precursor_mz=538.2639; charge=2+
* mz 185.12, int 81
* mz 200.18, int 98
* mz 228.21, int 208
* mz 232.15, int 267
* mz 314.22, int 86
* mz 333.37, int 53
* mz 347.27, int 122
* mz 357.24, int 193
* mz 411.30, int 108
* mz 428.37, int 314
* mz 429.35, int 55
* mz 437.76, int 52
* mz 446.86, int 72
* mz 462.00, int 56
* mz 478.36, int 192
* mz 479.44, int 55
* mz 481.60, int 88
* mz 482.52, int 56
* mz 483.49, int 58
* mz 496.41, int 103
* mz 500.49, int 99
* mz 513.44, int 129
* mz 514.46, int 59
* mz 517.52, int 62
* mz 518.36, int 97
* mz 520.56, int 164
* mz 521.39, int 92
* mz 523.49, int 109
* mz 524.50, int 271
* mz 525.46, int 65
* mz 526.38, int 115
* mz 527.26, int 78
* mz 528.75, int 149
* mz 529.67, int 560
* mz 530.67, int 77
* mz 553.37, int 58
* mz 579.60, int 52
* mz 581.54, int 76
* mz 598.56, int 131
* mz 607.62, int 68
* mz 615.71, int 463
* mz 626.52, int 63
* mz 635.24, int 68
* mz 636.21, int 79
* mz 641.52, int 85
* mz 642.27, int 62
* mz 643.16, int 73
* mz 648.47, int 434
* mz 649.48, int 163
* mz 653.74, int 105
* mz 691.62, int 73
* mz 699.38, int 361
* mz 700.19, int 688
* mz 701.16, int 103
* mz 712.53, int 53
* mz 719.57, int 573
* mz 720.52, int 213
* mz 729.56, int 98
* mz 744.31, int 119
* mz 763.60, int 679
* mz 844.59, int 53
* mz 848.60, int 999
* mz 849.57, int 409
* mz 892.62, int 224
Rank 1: NLEALGMDGR [0.99]
Modified residues: none
Theoretical neutral mass: 1074.5128 Da
Share of listed intensity explained: 54%
Backbone bonds with an ion: 7 of 9
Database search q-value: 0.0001
Precursor neutral mass: 1074.513 Da
Order not fixed by the main ion series: L5-G6, G9-R10
Annotation:
* mz 185.12, int 81, annotation unassigned
* mz 200.18, int 98, annotation a2+
* mz 228.21, int 208, annotation b2+
* mz 232.15, int 267, annotation y2+
* mz 314.22, int 86, annotation unassigned
* mz 333.37, int 53, annotation unassigned
* mz 347.27, int 122, annotation y3+
* mz 357.24, int 193, annotation b3+
* mz 411.30, int 108, annotation b4-NH3+
* mz 428.37, int 314, annotation b4+
* mz 429.35, int 55, annotation b4+ 13C
* mz 437.76, int 52, annotation unassigned
* mz 446.86, int 72, annotation unassigned
* mz 462.00, int 56, annotation unassigned
* mz 478.36, int 192, annotation y4+
* mz 479.44, int 55, annotation y4+ 13C
* mz 481.60, int 88, annotation y9++
* mz 482.52, int 56, annotation unassigned
* mz 483.49, int 58, annotation unassigned
* mz 496.41, int 103, annotation unassigned
* mz 500.49, int 99, annotation unassigned
* mz 513.44, int 129, annotation unassigned
* mz 514.46, int 59, annotation unassigned
* mz 517.52, int 62, annotation unassigned
* mz 518.36, int 97, annotation y5-NH3+
* mz 520.56, int 164, annotation unassigned
* mz 521.39, int 92, annotation unassigned
* mz 523.49, int 109, annotation b5-H2O+
* mz 524.50, int 271, annotation b5-NH3+
* mz 525.46, int 65, annotation b5-NH3+ 13C
* mz 526.38, int 115, annotation unassigned
* mz 527.26, int 78, annotation unassigned
* mz 528.75, int 149, annotation unassigned
* mz 529.67, int 560, annotation p-H2O++
* mz 530.67, int 77, annotation unassigned
* mz 553.37, int 58, annotation unassigned
* mz 579.60, int 52, annotation unassigned
* mz 581.54, int 76, annotation b6-NH3+
* mz 598.56, int 131, annotation b6+
* mz 607.62, int 68, annotation unassigned
* mz 615.71, int 463, annotation unassigned
* mz 626.52, int 63, annotation unassigned
* mz 635.24, int 68, annotation unassigned
* mz 636.21, int 79, annotation unassigned
* mz 641.52, int 85, annotation unassigned
* mz 642.27, int 62, annotation unassigned
* mz 643.16, int 73, annotation unassigned
* mz 648.47, int 434, annotation y6+
* mz 649.48, int 163, annotation y6+ 13C
* mz 653.74, int 105, annotation unassigned
* mz 691.62, int 73, annotation unassigned
* mz 699.38, int 361, annotation unassigned
* mz 700.19, int 688, annotation unassigned
* mz 701.16, int 103, annotation unassigned
* mz 712.53, int 53, annotation b7-NH3+
* mz 719.57, int 573, annotation y7+
* mz 720.52, int 213, annotation y7+ 13C
* mz 729.56, int 98, annotation b7+
* mz 744.31, int 119, annotation unassigned
* mz 763.60, int 679, annotation unassigned
* mz 844.59, int 53, annotation b8+
* mz 848.60, int 999, annotation y8+
* mz 849.57, int 409, annotation y8+ 13C
* mz 892.62, int 224, annotation unassigned

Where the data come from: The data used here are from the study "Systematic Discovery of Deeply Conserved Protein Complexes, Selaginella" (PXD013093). Sample origin: Selaginella moellendorffii. Digestion of the proteins employed trypsin. Measured on Orbitrap Fusion Lumos. Fragment tolerance: 0.5 m/z.